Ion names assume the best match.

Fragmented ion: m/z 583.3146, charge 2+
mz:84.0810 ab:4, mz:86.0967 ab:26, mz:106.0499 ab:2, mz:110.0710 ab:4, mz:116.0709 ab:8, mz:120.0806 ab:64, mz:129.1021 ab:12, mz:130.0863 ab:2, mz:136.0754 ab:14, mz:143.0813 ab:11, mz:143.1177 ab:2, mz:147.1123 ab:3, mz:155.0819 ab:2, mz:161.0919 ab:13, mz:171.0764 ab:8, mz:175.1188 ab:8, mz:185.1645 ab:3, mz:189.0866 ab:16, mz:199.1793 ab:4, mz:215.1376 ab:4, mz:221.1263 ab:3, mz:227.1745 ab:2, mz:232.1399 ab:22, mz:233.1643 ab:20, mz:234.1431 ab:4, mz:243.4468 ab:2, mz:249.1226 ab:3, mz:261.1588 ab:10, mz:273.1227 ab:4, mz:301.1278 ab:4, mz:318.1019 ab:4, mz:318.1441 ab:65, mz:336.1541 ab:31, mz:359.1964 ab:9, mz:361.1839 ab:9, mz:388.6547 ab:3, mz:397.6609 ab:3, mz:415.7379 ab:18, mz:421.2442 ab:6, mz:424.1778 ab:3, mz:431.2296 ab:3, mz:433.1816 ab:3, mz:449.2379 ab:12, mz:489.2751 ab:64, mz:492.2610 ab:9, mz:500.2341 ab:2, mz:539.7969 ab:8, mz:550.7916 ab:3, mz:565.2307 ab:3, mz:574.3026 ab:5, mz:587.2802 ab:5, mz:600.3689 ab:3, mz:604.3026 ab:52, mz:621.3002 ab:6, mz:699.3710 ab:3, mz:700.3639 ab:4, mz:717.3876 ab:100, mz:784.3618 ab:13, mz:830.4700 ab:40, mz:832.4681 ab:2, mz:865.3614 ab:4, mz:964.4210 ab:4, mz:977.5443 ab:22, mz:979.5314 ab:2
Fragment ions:
- 175.1188: y1 +R
- 232.1399: y2 +G
- 361.1839: y3 +E
- 489.2751: y4 +K
- 604.3026: y5 +D
- 717.3876: y6 +I
- 359.1964: y6++
- 830.4700: y7 +I
- 415.7379: y7++
- 977.5443: y8 +F
- 539.7969: y9++ +T
- 189.0866: b2 +ST
- 336.1541: b3 +F
- 449.2379: b4 +I
- 587.2802: y5-NH3
- 699.3710: y6-H2O
- 700.3639: y6-NH3
- 171.0764: b2-H2O
- 318.1441: b3-H2O
- 431.2296: b4-H2O
- 161.0919: a2
- 421.2442: a4
- 574.3026: p-H2O++
- 199.1793: internal II-CO
- 221.1263: internal TF-CO
- 227.1745: internal II
- 233.1643: internal FI-CO
- 249.1226: internal TF
- 261.1588: internal FI
- 84.0810: imm K-NH3
- 86.0967: imm L/I
- 120.0806: imm F
Leading candidate: STFIIDKEGR [0.99]
Chemical formula: C51H84N14O17; Calculated monoisotopic mass: 1164.6139 Da; Explained intensity: 82%; Cleavages seen: 9 of 9; Source protein: thioredoxin-dependent peroxiredoxin (BATR1942_01935, A0ABM5LUJ2); Organism: Bacillus atrophaeus; Order not shown by the fragments: none
Likely co-fragmented peptide: YHPHGDSAVYESMVR/3 at m/z 583.27, with b2 301.1278, y4 492.2610, y5 621.3002, y6 784.3618, b8 865.3614, b9 964.4210

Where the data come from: Sample: Bacillus atrophaeus ATCC 9372. Sample details: strain: ATCC 9372; material: spores; extract: SDS-PAGE single band, trypsin digest. The protease used was trypsin. For these measurements the instrument was Q Exactive HF.